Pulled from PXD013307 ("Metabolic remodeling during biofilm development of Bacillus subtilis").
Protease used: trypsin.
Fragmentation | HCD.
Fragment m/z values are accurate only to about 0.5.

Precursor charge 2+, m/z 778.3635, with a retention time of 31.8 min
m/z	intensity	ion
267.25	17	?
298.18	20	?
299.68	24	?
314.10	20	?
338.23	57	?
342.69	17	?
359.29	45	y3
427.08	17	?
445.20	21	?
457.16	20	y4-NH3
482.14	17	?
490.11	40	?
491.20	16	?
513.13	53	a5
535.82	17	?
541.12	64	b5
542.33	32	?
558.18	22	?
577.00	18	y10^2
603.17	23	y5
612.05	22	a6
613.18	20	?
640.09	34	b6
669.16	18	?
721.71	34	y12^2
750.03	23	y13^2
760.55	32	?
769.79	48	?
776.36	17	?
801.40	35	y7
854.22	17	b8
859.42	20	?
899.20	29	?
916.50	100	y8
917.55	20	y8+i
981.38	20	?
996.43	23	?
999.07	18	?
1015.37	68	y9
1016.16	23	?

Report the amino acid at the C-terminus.
Arginine, R.

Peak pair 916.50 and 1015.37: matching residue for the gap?
The distance between the peaks is 98.87, which fits the residue mass of valine (V), 99.07.

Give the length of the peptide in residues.
The peptide has 14 residues.

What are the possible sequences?
  GGC(cam)EHVDVVEDIAR, 99%